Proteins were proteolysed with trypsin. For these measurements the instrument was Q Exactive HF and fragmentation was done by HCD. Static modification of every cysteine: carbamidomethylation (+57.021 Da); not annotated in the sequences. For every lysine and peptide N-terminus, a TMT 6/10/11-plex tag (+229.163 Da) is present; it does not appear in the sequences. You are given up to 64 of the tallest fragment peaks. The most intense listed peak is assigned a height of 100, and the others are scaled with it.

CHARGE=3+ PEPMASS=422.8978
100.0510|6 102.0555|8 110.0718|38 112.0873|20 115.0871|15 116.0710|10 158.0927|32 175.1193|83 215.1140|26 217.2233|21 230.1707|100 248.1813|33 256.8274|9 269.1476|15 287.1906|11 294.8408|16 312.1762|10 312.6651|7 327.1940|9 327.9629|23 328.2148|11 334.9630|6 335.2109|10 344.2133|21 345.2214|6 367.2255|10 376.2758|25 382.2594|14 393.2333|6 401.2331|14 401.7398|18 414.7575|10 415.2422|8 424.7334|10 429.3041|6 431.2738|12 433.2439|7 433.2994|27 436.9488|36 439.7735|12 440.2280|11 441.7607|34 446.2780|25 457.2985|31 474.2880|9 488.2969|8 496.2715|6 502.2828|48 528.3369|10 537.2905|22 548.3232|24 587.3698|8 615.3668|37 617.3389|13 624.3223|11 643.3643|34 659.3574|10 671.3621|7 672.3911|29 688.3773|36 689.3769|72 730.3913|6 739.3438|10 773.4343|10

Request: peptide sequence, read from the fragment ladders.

Precursor: m/z 422.8978; charge: 3+; neutral mass: 1265.672 Da.

The y ions, taken from the C-terminus, build up from water plus a proton (19.018):
y1 175.1193: +156.1015 = R
y2 312.1762: +137.0569 = H
y3 440.2280: +128.0518 = Q
y4 537.2905: +97.0625 = P
y5 624.3223: +87.0318 = S
y6 739.3438: +115.0215 = D
Spacing between the final y ion and MH+: 527.34 = a stretch of undetermined residues

b-ion series, N-terminus onward, starting at 1.007 (a proton):
b1 344.2133: +343.2060 = N with the terminal +229.16
b2 457.2985: +113.0852 = L/I
b3 528.3369: +71.0384 = A
b4 643.3643: +115.0274 = D
b5 730.3913: +87.0270 = S

Matched to NLADSPQHR, 1265.668 Da calc. The ladders do not distinguish L from I.

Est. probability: 99%
Identified fragments: imm. H (110.0718) | imm. R-NH3 (112.0873) | y1-NH3 (158.0927) | y1 (175.1193) | whole tag (230.1707) | y4++ (269.1476) | y2 (312.1762) | y5++ (312.6651) | b1 (344.2133) | a2 (429.3041) | y3 (440.2280) | b2 (457.2985) | b3 (528.3369) | y4 (537.2905) | a4 (615.3668) | y5 (624.3223) | b4 (643.3643) | b5 (730.3913) | y6 (739.3438)